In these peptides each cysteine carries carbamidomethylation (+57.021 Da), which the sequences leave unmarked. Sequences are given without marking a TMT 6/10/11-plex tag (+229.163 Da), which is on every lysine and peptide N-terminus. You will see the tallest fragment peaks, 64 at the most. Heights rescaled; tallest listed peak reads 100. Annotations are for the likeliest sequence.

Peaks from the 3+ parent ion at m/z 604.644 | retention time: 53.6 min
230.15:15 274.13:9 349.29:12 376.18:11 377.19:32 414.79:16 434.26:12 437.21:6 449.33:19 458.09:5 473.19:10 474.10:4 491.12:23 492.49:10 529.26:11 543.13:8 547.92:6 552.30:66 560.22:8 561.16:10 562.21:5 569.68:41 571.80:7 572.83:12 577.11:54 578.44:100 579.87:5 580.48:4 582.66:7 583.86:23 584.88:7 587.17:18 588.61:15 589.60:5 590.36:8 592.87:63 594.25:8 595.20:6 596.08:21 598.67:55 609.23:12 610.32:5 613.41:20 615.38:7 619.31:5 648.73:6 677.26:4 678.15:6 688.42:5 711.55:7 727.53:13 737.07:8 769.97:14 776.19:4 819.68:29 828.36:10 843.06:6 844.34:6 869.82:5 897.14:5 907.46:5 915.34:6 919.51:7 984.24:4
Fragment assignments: y2 at 274.13; y3 at 437.21; y4 at 552.30; y5 at 609.23; b5 at 727.53; b6 at 828.36; b6++ at 414.79; b11++ at 688.42; b12++ at 769.97; b13++ at 819.68; y7++ or b7-H2O++ at 449.33; b8-H2O++ or a3 at 529.26; p-H2O+++ at 598.67; y5 iso1 at 610.32
Peptide: VEVGLTSCQGDYVR
Reliability: 0.99
Chemical formula: C74[13C]4H127N20[15N]O26S; Cleavages seen: 7 of 13; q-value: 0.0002; Residues whose order the peaks leave open: V1-L5, S7-Q9

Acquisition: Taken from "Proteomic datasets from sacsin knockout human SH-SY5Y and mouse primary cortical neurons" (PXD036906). The sample is from Mus musculus. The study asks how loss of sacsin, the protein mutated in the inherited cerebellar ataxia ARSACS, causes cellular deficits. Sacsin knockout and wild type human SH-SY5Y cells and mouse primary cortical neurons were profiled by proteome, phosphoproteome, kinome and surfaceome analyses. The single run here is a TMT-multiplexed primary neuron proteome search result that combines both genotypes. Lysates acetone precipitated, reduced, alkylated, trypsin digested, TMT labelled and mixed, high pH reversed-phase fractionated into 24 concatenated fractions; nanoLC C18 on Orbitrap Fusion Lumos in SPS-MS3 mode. The proteins underwent trypsin digestion. The technique used to fragment the peptides was CID. Expect fragment mass errors of up to 0.5 m/z.